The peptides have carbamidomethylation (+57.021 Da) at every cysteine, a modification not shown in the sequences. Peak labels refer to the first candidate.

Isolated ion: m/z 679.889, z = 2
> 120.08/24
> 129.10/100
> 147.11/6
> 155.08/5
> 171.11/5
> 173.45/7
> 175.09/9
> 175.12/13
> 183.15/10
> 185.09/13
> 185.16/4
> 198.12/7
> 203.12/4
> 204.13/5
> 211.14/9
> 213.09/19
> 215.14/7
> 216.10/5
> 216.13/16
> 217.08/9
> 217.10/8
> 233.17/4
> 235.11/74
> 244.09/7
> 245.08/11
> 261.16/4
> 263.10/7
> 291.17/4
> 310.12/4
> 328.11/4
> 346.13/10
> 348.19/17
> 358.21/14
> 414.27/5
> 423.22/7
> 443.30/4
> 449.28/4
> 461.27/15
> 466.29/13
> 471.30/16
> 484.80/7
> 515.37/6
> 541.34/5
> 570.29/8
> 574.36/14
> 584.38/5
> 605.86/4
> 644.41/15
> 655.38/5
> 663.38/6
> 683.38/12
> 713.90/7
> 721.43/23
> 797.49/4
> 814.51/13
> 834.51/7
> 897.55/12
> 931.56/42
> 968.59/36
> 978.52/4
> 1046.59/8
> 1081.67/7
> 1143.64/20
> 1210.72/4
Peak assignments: y(1) = 147.11, y(2) = 204.13, y(3) = 291.17, y(4) = 348.19, y(5) = 461.27, y(6) = 574.36, y(7) = 721.43, y(8) = 834.51, y(9) = 931.56, y(9)²⁺ = 466.29, y(10) = 1046.59, y(11) = 1143.64, b(2) = 216.13, y(1)-H2O = 129.10, b(2)-H2O = 198.12, PLF internal = 358.21, PDPL internal = 423.22, PLFL internal = 471.30, PDPLF internal = 570.29, PLFLI internal = 584.38, PDPLFL internal = 683.38, immonium F = 120.08
Leading candidate: SKPDPLFLIGSGK
How sure: near certain
PTMs: none | Formula: C63H103N15O18 | Theoretical neutral mass: 1357.7606 Da | Share of listed intensity explained: 49% | Bonds covered: 11 of 12 | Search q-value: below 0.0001 | Protein match: GTPase HflX (hflX, D5RDR1) | Organism: Fusobacterium nucleatum | Residues the ladder does not order: S1-K2

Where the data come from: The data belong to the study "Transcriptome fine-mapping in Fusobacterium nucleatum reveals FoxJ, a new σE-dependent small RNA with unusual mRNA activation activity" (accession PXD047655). Source organism: Fusobacterium nucleatum subsp. nucleatum ATCC 23726. The sample: strain: ATCC 23726; material: cells; genome: NZ_CP028109.1. Proteins were cut into peptides with trypsin. Mass spectrometer: Orbitrap Fusion. Fragmentation method: HCD.